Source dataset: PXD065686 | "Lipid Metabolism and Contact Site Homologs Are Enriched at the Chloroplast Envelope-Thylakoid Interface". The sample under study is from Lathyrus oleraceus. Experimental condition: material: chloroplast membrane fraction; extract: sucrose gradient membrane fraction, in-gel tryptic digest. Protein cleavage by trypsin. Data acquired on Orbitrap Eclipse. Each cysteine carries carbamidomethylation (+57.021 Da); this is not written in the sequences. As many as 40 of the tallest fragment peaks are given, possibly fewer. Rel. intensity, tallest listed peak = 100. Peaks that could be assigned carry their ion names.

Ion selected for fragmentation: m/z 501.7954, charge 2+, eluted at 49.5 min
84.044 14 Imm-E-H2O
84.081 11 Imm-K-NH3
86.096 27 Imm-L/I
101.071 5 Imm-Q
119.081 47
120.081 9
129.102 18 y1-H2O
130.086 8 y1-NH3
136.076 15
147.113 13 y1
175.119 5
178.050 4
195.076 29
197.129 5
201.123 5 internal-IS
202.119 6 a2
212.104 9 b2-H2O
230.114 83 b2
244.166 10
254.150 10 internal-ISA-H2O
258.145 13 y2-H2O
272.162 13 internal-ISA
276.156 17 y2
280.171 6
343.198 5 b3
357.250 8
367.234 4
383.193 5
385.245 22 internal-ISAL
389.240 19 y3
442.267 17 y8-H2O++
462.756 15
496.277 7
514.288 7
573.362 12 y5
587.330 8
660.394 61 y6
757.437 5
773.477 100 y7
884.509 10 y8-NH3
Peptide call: TQISALIEK (prob. 99%)
Modifications: none; Chemical formula: C44H79N11O15; Theoretical neutral mass: 1001.5757 Da; Bond coverage: 6 of 8; Source protein: Uncharacterized protein (KIW84_071019, A0A9D4VH92); Order not shown by the fragments: T1-Q2, A5-L6